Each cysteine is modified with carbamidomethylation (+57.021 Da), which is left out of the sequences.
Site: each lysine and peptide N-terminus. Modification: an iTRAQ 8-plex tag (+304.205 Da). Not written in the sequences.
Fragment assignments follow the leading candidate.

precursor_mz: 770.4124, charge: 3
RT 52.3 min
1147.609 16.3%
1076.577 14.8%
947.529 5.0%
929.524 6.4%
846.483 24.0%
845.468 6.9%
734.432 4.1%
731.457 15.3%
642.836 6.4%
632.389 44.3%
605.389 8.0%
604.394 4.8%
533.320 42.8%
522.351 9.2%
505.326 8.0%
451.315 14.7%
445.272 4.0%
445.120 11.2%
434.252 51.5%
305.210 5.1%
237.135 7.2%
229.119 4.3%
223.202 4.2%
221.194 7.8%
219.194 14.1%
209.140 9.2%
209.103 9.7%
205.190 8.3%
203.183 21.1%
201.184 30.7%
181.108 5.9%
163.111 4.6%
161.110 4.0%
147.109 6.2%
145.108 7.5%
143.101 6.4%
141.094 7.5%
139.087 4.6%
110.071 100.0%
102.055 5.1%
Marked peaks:
- y1, 451.315
- y2, 522.351
- b1, 434.252
- b2, 533.320
- b3, 632.389
- b4, 731.457
- b5, 846.483
- b6, 947.529
- b7, 1076.577
- b8, 1147.609
- b9++, 642.836
- y3-CH4SO, 605.389
- y4-CH4SO, 734.432
- b6-H2O, 929.524
- a2, 505.326
- a3, 604.394
- AH-CO internal, 181.108
- AH internal, 209.103
- HV-CO internal, 209.140
- HV internal, 237.135
- E immonium, 102.055
- H immonium, 110.071
- tag ion, 305.210
Matches:
1) EVVVDTEAHVQEM(ox)AK, high, 99%
Mods: oxidation on M13 | Cleavages seen: 11 of 14 | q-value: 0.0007

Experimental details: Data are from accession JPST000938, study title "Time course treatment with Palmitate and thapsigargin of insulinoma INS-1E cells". Taxonomy: Rattus rattus. Conditions of this sample: material: INS-1E insulinoma cells; strain: INS-1E. Enzyme used for proteolysis: trypsin. Mass spectrometer: LTQ Orbitrap Velos. Fragmentation method: HCD.